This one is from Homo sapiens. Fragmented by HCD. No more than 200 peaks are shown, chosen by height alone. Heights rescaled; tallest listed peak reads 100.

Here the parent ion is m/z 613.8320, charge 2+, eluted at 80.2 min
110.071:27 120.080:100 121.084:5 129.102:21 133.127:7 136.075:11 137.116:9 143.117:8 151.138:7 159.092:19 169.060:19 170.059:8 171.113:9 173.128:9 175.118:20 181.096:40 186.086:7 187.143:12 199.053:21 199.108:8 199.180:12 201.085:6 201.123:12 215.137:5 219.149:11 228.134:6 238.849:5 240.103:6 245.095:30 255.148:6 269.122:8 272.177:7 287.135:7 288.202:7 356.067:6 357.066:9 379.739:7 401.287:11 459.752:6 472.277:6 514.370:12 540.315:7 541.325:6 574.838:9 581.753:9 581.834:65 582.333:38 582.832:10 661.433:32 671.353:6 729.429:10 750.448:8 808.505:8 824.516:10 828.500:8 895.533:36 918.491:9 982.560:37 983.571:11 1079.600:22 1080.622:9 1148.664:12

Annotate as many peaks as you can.
y1 +R (175.118), y2 +L (288.202), y3 +L (401.287), y4 +L (514.370), y5 +F (661.433), y6 +F (808.505), y7 +S (895.533), y8 +S (982.560), y9^2 +P (540.315), b2 +M[+15.9949]P (245.095), b2-64 (181.096), precursor-64^2 (581.834), Imm-F (120.080), Imm-F M+1 (121.084), precursor-64^2 M+1 (582.333), precursor-64^2 M+2 (582.832), y8 M+1 (983.571)

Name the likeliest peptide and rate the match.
{"M[+15.9949]PSSFFLLLR": "firm, 99%"}

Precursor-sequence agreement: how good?
theoretical_mz=613.8337; error=-2.8 ppm.

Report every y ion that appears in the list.
y1, y2, y3, y4, y5, y6, y7, y8 and y9.

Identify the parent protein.
TIP41-like protein (TIPRL, O75663), residues 175 to 184.

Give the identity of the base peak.
m/z: 120.080 | Ion: Imm-F | Description: the immonium ion of phenylalanine